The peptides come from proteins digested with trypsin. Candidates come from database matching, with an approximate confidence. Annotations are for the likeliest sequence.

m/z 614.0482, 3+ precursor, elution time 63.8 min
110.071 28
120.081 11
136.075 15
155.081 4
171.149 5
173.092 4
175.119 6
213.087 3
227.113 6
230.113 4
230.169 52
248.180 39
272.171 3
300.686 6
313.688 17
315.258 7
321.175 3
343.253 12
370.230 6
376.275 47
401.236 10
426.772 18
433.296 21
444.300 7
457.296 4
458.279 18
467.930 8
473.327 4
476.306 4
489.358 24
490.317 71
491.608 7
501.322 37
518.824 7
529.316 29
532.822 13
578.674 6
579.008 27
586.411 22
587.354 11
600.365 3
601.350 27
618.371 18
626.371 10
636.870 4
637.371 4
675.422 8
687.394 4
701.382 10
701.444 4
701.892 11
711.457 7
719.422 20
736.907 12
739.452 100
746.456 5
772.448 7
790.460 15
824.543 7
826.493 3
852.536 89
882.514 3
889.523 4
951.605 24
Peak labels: internal AT-H2O (155.081), internal AT (173.092), internal TQ (230.113), tag ion (230.169), a1 (315.258), b1 (343.253), y1 (376.275), y2 (433.296), b2 (458.279), y3 (490.317), a3 (501.322), b3 (529.316), y4-H2O (600.365), y4-NH3 (601.350), y4 (618.371), b4 (626.371), a5 (711.457), y5 (719.422), b5 (739.452), y6-H2O (772.448), y6 (790.460), a6 (824.543), b6 (852.536), y7 (889.523), b7 (951.605)
Assignment: (+229.16)-LDAPLIVVATQGGK(+229.16) (confidence 99%)
Calculated monoisotopic mass: 1839.1235 Da | Bond coverage: 13 of 13 | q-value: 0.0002 | Neutral mass: 1839.123 Da | Residues whose order the peaks leave open: none